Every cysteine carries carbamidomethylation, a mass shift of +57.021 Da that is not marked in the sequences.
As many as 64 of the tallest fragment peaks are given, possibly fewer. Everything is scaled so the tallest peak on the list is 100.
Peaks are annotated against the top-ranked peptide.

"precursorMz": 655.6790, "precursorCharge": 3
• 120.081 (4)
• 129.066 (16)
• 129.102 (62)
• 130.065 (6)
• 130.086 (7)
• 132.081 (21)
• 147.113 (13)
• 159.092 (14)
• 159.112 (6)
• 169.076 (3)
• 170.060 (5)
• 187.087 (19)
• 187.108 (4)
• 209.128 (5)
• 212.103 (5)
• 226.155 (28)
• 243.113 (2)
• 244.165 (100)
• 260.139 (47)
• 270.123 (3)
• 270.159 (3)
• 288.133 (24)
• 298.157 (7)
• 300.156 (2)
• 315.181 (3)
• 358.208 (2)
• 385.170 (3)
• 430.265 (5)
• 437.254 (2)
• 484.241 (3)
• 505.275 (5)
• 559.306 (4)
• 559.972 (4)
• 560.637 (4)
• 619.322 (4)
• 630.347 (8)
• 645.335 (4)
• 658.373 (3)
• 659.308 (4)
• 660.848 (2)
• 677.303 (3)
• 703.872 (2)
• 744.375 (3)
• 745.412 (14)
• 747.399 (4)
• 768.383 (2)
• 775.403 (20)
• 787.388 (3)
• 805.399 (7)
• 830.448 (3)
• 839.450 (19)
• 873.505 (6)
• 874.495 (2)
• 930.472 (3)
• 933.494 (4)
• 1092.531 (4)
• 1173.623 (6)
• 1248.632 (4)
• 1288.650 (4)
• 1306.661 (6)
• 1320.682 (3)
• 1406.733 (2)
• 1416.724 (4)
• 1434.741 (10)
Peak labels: 147.11 -> y1 +K; 244.17 -> y2 +P; 430.27 -> y4 +SV; 559.31 -> y5 +E; 658.37 -> y6 +V; 745.41 -> y7 +S; 873.51 -> y8 +K; 437.25 -> y8++; 1173.62 -> y11 +GGW; 1320.68 -> y12 +F; 660.85 -> y12++; 775.40 -> y15++ +GTA; 839.45 -> y16++ +K; 559.97 -> y16+++; 288.13 -> b2 +TW; 645.34 -> b6; 1092.53 -> b10; 1406.73 -> b13 +KSV; 768.38 -> b14++ +E; 129.10 -> y1-H2O; 130.09 -> y1-NH3; 226.16 -> y2-H2O; 830.45 -> y16-H2O++; 270.12 -> b2-H2O; 260.14 -> a2; 159.11 -> internal-SV-CO; 187.11 -> internal-SV; 315.18 -> internal-WK; 358.21 -> internal-KGTA; 120.08 -> imm(F); 159.09 -> imm(W)
Proposed sequence: TWKGTAFGGWKSVESVPK - 98%
Modifications: none
Calculated monoisotopic mass: 1964.0156 Da
Intensity explained: 70%
Species: Homo sapiens
Precursor neutral mass: 1964.015 Da
Order not shown by the fragments: T1-W2, G4-A6, G8-W10, S15-V16

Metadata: The material is from Homo sapiens. Digestion: trypsin. The data were collected using HCD fragmentation.